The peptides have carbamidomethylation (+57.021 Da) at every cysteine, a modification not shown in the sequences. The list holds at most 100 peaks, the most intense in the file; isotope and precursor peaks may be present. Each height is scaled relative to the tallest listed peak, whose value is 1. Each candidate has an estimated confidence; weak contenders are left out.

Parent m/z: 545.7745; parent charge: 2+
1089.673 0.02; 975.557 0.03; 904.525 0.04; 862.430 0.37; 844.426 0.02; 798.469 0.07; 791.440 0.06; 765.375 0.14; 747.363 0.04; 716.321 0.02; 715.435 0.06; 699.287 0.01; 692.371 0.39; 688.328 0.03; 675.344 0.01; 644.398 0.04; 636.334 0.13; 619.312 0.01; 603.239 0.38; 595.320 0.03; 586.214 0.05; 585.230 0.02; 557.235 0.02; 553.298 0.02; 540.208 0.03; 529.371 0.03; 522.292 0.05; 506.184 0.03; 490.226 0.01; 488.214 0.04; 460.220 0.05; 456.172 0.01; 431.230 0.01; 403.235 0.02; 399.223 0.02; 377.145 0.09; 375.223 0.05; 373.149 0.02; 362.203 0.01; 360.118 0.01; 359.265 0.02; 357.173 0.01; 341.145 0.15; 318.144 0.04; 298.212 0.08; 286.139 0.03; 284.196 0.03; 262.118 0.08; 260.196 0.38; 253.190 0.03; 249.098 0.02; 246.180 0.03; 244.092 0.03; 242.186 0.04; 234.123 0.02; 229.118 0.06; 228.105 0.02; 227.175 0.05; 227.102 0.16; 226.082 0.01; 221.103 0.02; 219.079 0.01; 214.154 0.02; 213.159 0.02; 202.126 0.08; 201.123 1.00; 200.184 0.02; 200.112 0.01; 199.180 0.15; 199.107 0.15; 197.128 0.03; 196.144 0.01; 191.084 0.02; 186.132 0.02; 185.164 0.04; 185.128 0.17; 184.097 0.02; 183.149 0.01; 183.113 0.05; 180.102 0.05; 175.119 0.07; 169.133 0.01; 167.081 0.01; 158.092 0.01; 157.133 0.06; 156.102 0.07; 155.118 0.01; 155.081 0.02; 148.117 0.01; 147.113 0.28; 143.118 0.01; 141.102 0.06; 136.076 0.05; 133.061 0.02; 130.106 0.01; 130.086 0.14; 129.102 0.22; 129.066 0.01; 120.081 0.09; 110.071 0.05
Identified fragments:
- 147.113: y1
- 260.196: y2
- 375.223: y3
- 522.292: y4
- 636.334: y5
- 765.375: y6
- 862.430: y7
- 229.118: b2
- 716.321: b6
- 129.102: y1-18
- 130.086: y1-17
- 242.186: y2-18
- 619.312: y5-17
- 747.363: y6-18
- 844.426: y7-18
- 201.123: a2
- 688.328: a6
- 199.107: int PE-28
- 226.082: int EN-18
- 227.102: int PE
- 234.123: int NF-28
- 244.092: int EN
- 262.118: int NF
- 341.145: int PEN
- 377.145: int NFD
- 488.214: int PENF
- 490.226: int NFDI
- 506.184: int ENFD
- 603.239: int PENFD
- 120.081: immonium F
- 130.106: y1-18 13C
- 148.117: y1 13C
- 200.112: int PE-28 13C
- 202.126: a2 13C
- 228.105: int PE 13C
Plausible peptides:
#1 DIPENFDIK, high
Molecular formula: C49H75N11O17
Precursor mass error: +0.2 ppm
Intensity explained: 63%
Bond coverage: 7 of 8
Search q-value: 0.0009
From protein: rRNA adenine N(6)-methyltransferase (LOC118279284, A0A2H1V834)
Measured neutral mass: 1089.534 Da
Order not shown by the fragments: D1-I2

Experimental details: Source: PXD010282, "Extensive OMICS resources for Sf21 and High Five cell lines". The study covers Spodoptera frugiperda and Trichoplusia ni. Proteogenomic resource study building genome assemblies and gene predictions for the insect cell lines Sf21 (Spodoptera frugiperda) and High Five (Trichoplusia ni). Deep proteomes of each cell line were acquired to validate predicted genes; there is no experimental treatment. The sample was digested using trypsin. The peak lists were processed by MaxQuant, which moves fragments of known charge to their 1+ m/z.